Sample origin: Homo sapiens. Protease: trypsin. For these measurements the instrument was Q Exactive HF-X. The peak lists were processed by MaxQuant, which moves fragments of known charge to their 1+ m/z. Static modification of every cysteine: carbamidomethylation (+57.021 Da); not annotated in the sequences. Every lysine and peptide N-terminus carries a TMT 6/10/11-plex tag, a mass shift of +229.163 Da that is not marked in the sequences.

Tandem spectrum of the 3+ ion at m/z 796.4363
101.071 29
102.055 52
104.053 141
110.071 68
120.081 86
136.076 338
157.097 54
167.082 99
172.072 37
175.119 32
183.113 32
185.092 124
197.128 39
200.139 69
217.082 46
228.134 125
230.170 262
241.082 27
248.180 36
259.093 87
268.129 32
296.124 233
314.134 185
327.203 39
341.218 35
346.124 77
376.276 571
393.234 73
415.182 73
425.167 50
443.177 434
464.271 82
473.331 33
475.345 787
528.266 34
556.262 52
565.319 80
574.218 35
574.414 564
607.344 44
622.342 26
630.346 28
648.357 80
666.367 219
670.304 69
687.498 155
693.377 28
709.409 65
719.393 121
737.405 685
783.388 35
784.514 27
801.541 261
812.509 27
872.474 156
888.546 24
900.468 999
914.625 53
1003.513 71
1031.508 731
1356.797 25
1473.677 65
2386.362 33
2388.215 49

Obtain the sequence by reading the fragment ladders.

Given a precursor m/z of 796.4363 and a charge of 3+, the neutral mass equals 2386.287 Da.

With water plus a proton (19.018) as the starting point, the y ladder from the C-terminus reads:
y1 376.276: +357.258 = K(+229.16)
y2 475.345: +99.069 = V
y3 574.414: +99.069 = V
y4 687.498: +113.084 = L/I
y5 801.541: +114.043 = N
y6 914.625: +113.084 = L/I
y 1356.797: +442.172 = unidentified residues
Whole peptide (MH+) minus the last y ion: 1030.50 = unidentified residues

b ladder (N-terminus first), start = proton (1.007):
b1 393.234: +392.227 = Y with the terminal +229.16
b2 464.271: +71.037 = A
b3 565.319: +101.048 = T
b4 666.367: +101.048 = T
b5 737.405: +71.038 = A
b6 900.468: +163.063 = Y
b7 1031.508: +131.040 = M
b 1473.677: +442.169 = unidentified residues

What the steps support is YATTAYM[gap 442.169]LNLVVK; they leave the rest open. Leu and Ile weigh the same, so both are written L.

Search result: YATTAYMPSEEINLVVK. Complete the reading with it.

442.169 = PSEE (calculated 442.170)
Its calculated mass is 2386.286 Da, and the precursor gives 2386.287.

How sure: 99%
Peak labels: 900.468 [b6] | 475.345 [y2] | 1031.508 [b7] | 737.405 [b5] | 376.276 [y1] | 574.414 [y3] | 443.177 [internal-PSEE] | 136.076 [imm(Y)] | 230.170 [cleaved tag] | 801.541 [y5] | 296.124 [internal-PSE-H2O] | 666.367 [b4] | 314.134 [internal-PSE] | 872.474 [a6] | 687.498 [y4] | 104.053 [imm(M)] | 228.134 [internal-IN] | 185.092 [internal-PS] | 719.393 [b5-H2O] | 167.082 [internal-PS-H2O] | 259.093 [internal-EE] | 464.271 [b2] | 648.357 [b4-H2O] | 565.319 [b3] | 346.124 [internal-SEE] | 393.234 [b1] | 1003.513 [a7] | 200.139 [internal-IN-CO] | 670.304 [internal-PSEEIN] | 1473.677 [b11] | 709.409 [a5] | 157.097 [internal-PS-CO] | 914.625 [y6] | 556.262 [internal-PSEEI] | 102.055 [imm(E)] | 217.082 [internal-SE] | 327.203 [internal-NLV] | 341.218 [internal-INL] | 784.514 [y5-NH3] | 241.082 [internal-EE-H2O] | 1356.797 [y10]